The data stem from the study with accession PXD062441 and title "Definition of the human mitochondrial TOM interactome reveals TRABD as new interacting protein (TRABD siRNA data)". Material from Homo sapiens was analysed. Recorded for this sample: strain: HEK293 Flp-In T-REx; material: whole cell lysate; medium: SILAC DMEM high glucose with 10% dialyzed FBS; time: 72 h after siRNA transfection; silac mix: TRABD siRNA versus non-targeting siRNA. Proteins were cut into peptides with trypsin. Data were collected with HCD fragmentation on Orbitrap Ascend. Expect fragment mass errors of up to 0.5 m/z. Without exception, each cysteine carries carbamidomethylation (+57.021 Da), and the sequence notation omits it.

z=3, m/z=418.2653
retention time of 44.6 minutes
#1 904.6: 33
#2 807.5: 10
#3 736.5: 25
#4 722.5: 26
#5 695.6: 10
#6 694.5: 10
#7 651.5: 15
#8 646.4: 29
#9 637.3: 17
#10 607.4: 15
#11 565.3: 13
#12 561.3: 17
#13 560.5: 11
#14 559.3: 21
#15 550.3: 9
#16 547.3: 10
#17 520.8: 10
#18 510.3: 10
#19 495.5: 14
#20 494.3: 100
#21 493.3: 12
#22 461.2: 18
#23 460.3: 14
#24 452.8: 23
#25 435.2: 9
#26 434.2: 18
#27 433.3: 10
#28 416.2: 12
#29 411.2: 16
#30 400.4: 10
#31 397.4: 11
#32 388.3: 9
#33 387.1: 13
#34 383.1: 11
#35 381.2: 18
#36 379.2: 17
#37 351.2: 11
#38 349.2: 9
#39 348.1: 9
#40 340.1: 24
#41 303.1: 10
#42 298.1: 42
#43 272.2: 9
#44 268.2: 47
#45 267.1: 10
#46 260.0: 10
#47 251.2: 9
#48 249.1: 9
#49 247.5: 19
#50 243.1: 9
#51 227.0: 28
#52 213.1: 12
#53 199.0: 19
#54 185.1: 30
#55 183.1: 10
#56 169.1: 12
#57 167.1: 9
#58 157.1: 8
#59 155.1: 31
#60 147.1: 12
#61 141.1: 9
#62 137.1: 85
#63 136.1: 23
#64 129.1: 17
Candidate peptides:
1) IVK(+8.01)PAEIPELK(+8.01) (almost certain)
Mods: a heavy SILAC label on K3 and a heavy SILAC label on K11 | Monoisotopic mass: 1251.7773 Da | Mass error: -2.6 ppm | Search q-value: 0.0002 | Neutral mass: 1251.774 Da
Peak labels:
#1 904.6: 33 (y8)
#2 807.5: 10 (y7)
#3 736.5: 25 (y6)
#4 722.5: 26 (?)
#5 695.6: 10 (?)
#6 694.5: 10 (?)
#7 651.5: 15 (?)
#8 646.4: 29 (b6)
#9 637.3: 17 (?)
#10 607.4: 15 (y5)
#11 565.3: 13 (?)
#12 561.3: 17 (?)
#13 560.5: 11 (?)
#14 559.3: 21 (?)
#15 550.3: 9 (b10(2+))
#16 547.3: 10 (?)
#17 520.8: 10 (y9(2+))
#18 510.3: 10 (?)
#19 495.5: 14 (y4 isotope)
#20 494.3: 100 (y4)
#21 493.3: 12 (b9(2+))
#22 461.2: 18 (?)
#23 460.3: 14 (?)
#24 452.8: 23 (y8(2+))
#25 435.2: 9 (?)
#26 434.2: 18 (?)
#27 433.3: 10 (?)
#28 416.2: 12 (?)
#29 411.2: 16 (?)
#30 400.4: 10 (?)
#31 397.4: 11 (y3)
#32 388.3: 9 (?)
#33 387.1: 13 (?)
#34 383.1: 11 (?)
#35 381.2: 18 (?)
#36 379.2: 17 (y3-18)
#37 351.2: 11 (?)
#38 349.2: 9 (b3)
#39 348.1: 9 (?)
#40 340.1: 24 (?)
#41 303.1: 10 (?)
#42 298.1: 42 (?)
#43 272.2: 9 (?)
#44 268.2: 47 (y2)
#45 267.1: 10 (?)
#46 260.0: 10 (?)
#47 251.2: 9 (y2-17)
#48 249.1: 9 (?)
#49 247.5: 19 (?)
#50 243.1: 9 (?)
#51 227.0: 28 (?)
#52 213.1: 12 (b2)
#53 199.0: 19 (?)
#54 185.1: 30 (a2)
#55 183.1: 10 (?)
#56 169.1: 12 (?)
#57 167.1: 9 (?)
#58 157.1: 8 (?)
#59 155.1: 31 (y1)
#60 147.1: 12 (?)
#61 141.1: 9 (?)
#62 137.1: 85 (y1-18)
#63 136.1: 23 (?)
#64 129.1: 17 (?)